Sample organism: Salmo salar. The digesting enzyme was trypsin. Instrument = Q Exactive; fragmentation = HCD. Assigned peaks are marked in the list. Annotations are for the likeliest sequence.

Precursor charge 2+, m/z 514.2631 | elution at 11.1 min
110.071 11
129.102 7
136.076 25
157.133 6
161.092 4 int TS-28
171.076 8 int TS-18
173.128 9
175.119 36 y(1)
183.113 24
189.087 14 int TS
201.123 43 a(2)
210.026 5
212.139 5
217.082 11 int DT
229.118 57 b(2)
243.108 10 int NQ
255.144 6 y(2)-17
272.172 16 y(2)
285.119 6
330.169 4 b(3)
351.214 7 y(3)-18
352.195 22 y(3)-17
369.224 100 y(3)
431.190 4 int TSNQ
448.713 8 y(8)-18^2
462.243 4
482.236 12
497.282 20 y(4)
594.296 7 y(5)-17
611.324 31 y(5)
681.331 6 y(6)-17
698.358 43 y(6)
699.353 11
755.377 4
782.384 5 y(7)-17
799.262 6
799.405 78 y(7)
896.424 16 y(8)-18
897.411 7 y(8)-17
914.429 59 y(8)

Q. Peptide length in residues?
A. 9 amino acid residues.

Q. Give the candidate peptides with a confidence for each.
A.
1. IDTSNQPPR, 99%

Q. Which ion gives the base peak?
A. The ion at m/z 369.224 is y(3), corresponding to the last 3 residues (PPR), charge 1+.

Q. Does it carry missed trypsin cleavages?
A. None.

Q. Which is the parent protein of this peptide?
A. Apolipoprotein B-100 (apoba, A0A1S3SQ44), residues 3166 to 3174.